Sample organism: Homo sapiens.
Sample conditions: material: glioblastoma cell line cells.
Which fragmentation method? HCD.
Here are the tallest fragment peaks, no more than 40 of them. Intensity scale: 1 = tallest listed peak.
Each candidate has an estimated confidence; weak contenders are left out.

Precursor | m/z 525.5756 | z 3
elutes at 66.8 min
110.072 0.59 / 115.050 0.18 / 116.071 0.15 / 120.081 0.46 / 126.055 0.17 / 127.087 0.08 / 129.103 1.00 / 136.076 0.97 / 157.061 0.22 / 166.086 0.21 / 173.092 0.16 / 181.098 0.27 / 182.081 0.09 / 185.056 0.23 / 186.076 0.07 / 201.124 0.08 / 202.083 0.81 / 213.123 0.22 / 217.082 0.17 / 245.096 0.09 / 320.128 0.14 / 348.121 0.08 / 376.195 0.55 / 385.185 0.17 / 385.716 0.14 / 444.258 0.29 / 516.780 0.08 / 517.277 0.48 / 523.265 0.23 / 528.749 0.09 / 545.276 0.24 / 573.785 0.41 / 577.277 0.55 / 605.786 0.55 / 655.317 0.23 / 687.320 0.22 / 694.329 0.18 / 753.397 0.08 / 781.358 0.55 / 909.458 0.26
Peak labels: y4 = 376.20; y5 = 523.27; y7 = 694.33; y8 = 781.36; y9 = 909.46; y10^2 = 528.75; y11^2 = 577.28; y12^2 = 605.79; y13^2 = 687.32; b2 = 202.08; y11-CH4SO^2 = 545.28; y12-CH4SO^2 = 573.79; y13-CH4SO^2 = 655.32; b2-NH3 = 185.06; b3-NH3 = 348.12; internal GG = 115.05; internal PM(+15.99) = 245.10; imm. F = 120.08; imm. Y = 136.08
Match: SNYGPM(+15.99)KSGNFGGSR
Confidence in the match: 99%
Other candidates: none found
Precursor error: +6.7 ppm
Backbone bonds with an ion: 9 of 14
Protein's organism: Homo sapiens